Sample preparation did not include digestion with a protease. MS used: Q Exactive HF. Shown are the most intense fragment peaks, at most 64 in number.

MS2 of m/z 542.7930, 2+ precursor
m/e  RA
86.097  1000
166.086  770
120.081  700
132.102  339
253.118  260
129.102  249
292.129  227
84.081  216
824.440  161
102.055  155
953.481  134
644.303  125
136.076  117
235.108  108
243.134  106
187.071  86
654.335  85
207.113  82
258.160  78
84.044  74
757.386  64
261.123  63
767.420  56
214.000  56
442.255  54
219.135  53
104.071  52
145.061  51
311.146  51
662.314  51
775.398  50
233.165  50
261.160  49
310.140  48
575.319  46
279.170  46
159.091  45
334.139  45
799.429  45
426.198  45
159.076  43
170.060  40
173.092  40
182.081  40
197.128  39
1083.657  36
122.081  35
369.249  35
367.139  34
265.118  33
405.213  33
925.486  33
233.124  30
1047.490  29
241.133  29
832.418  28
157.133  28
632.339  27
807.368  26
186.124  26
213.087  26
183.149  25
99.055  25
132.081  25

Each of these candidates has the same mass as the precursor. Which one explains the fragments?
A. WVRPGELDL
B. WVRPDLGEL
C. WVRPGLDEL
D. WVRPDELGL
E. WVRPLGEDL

B
Matches among the b and y ions: 4 for A, 7 for B, 5 for C, 5 for D and 4 for E.

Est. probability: 99%
What each peak is: 84.044 imm(E-H2O); 86.097 imm(L/I); 102.055 imm(E); 132.102 y1; 159.091 imm(W); 243.134 y2-H2O; 258.160 a2; 442.255 b3; 654.335 b5; 767.420 b6; 799.429 y7; 824.440 b7; 925.486 a8; 953.481 b8